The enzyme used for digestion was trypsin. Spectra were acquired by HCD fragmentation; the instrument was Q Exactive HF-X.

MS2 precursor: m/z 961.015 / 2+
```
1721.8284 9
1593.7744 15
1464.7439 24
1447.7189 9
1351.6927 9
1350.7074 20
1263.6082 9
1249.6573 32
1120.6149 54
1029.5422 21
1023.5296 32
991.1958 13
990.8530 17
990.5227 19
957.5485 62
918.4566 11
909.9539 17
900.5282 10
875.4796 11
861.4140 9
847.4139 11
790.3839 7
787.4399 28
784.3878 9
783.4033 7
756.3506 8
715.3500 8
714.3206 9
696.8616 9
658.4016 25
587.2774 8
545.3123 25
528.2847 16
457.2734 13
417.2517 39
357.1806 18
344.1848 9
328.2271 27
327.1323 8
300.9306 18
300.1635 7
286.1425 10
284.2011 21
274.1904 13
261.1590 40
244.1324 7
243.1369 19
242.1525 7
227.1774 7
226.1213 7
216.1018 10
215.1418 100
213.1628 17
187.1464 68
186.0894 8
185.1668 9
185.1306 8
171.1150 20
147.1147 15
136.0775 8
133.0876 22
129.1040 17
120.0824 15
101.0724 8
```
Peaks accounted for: 101.0724: imm Q, 129.1040: y1-H2O, 136.0775: imm Y, 147.1147: y1, 171.1150: internal-GL, 186.0894: internal-QG, 187.1464: a2, 215.1418: b2, 216.1018: internal-NT, 227.1774: internal-LL, 242.1525: internal-IQ, 243.1369: internal-LE, 244.1324: y2-NH3, 261.1590: y2, 328.2271: b3, 357.1806: internal-LEN, 417.2517: y4, 457.2734: b4, 528.2847: y5-NH3, 545.3123: y5, 658.4016: y6, 783.4033: b7-H2O, 784.3878: b7-NH3, 787.4399: y7, 900.5282: y8, 957.5485: y9, 1120.6149: y10, 1249.6573: y11, 1350.7074: y12, 1447.7189: y13-NH3, 1464.7439: y13
Putative peptide: TLLENTEYGLEIQGVNK
Est. probability: 0.99
Mods: none
Chemical formula: C84H137N21O30
Cleavages seen: 14 of 16
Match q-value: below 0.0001
Measured neutral mass: 1920.015 Da
Stretches of unproven order: T1-L2, G14-V15